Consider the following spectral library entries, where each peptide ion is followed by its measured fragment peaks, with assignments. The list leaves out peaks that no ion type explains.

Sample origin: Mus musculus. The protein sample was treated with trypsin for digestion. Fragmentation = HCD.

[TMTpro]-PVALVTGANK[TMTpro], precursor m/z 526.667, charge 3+
159.076|90 "internal TG"
183.113|33 "internal VT-H2O"
201.123|51 "internal VT"
230.114|45 "internal TGA"
283.185|39 "y2++"
305.214|85 "intact tag"
397.738|58 "y5++"
451.320|267 "y1"
501.336|141 "b2"
548.336|54 "y2-NH3"
565.363|430 "y2"
572.373|753 "b3"
636.400|172 "y3"
657.461|39 "a4"
676.394|58 "y4-NH3"
685.456|999 "b4"
693.421|374 "y4"
777.443|55 "y5-NH3"
784.525|291 "b5"
794.469|300 "y5"
885.573|41 "b6"
P(correct): 99%

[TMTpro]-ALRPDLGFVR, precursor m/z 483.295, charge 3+
120.081|259 "immonium F"
158.092|181 "y1-NH3"
175.119|718 "y1"
213.087|96 "internal PD"
257.161|79 "y2-NH3"
323.222|345 "b3++"
376.251|226 "b1"
402.224|86 "y7++"
429.262|642 "b5++"
477.292|62 "p-H2O+++"
478.277|181 "y4"
489.336|108 "b2"
514.315|147 "b7++"
587.849|466 "b8++"
591.361|999 "y5"
628.410|183 "b3-NH3"
637.385|247 "b9++"
706.388|102 "y6"
803.441|608 "y7"
840.490|66 "b5-NH3"
1055.600|77 "y9-NH3"
P(correct): 99%

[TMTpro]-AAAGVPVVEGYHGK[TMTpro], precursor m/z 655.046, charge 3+
110.071|311 "immonium H"
136.076|90 "immonium Y"
169.133|100 "internal VP-CO"
197.128|129 "internal VP"
296.197|70 "internal VPV"
305.214|44 "intact tag"
323.204|323 "y3++"
376.251|77 "b1"
425.239|56 "internal PVVE"
433.246|94 "y5++"
447.289|75 "b2"
451.320|115 "y1"
497.768|44 "y6++"
508.342|507 "y2"
518.326|72 "b3"
547.302|69 "y7++"
575.348|380 "b4"
645.362|131 "y9++"
645.402|285 "y3"
646.423|127 "a5"
674.416|999 "b5"
808.464|48 "y4"
865.486|175 "y5"
870.538|174 "b7"
969.606|48 "b8"
994.529|122 "y6"
1093.598|80 "y7"
1098.650|45 "b9"
1155.671|47 "b10"
1289.719|228 "y9"
1318.734|57 "b11"
P(correct): 99%

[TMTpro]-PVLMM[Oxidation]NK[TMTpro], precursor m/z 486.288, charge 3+
262.086|27 "internal M[Oxidation]N"
279.083|37 "internal MM[Oxidation]"
305.214|175 "intact tag"
324.703|41 "y3-CH4SO++"
348.189|49 "y3-NH3++"
356.703|74 "y3++"
390.224|33 "y4-CH4SO++"
422.224|36 "y4++"
451.320|256 "y1"
464.956|36 "p-CH4SO+++"
473.341|146 "a2"
501.336|700 "b2"
548.337|66 "y2-NH3"
565.363|490 "y2"
586.425|83 "a3"
614.419|999 "b3"
648.400|152 "y3-CH4SO"
695.371|41 "y3-NH3"
712.398|172 "y3"
717.466|37 "a4"
745.460|331 "b4"
779.441|54 "y4-CH4SO"
843.439|38 "y4"
P(correct): 99%

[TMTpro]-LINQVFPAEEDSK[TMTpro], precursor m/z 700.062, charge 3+
120.081|556 "immonium F"
141.102|240 "internal PA-CO"
169.097|352 "internal PA"
243.109|128 "internal NQ"
298.140|224 "internal PAE"
305.214|123 "intact tag"
418.301|467 "b1"
427.182|79 "internal PAEE"
451.321|396 "y1"
531.385|471 "b2"
538.354|404 "y2"
540.283|177 "y7++"
542.210|63 "internal PAEED"
645.429|355 "b3"
653.382|344 "y3"
745.492|103 "a4"
764.414|63 "y4-H2O"
773.487|999 "b4"
782.424|288 "y4"
844.557|89 "a5"
872.555|474 "b5"
911.467|198 "y5"
982.503|185 "y6"
1019.623|236 "b6"
1079.558|448 "y7"
1226.627|82 "y8"
P(correct): 99%